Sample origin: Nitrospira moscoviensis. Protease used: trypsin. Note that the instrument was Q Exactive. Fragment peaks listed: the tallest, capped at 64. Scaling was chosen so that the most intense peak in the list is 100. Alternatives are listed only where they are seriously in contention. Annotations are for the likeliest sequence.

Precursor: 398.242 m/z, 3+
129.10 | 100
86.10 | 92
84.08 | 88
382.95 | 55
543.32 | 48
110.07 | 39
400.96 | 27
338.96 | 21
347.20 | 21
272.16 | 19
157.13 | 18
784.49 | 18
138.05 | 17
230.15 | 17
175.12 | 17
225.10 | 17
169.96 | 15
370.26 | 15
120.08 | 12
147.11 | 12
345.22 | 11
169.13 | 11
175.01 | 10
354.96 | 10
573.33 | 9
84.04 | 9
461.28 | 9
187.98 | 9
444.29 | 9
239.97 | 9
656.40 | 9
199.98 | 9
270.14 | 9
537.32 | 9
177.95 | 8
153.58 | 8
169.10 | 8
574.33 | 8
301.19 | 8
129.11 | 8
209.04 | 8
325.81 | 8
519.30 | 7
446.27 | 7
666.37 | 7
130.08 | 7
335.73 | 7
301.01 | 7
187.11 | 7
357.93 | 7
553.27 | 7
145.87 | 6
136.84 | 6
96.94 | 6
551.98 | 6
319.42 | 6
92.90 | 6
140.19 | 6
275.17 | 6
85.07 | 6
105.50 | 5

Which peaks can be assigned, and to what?
ion	m/z
y1 +R	175.12
y3 +AT	347.20
y4 +V	446.27
y5 +P	543.32
y6 +L	656.40
y7 +K	784.49
y8^2 +H	461.28
b3 +LAS	272.16
b5 +HK	537.32
b5-18	519.30
a2	157.13
K-17 immonium	84.08
L/I immonium	86.10
H immonium	110.07

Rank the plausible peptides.
LASHKLPVATR
P(correct): 0.99
Other possibilities: none close

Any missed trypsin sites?
1 missed, following K5.

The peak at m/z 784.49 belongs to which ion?
At m/z 784.49: y7, corresponding to the last 7 residues (KLPVATR), charge 1+.

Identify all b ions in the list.
b3 and b5.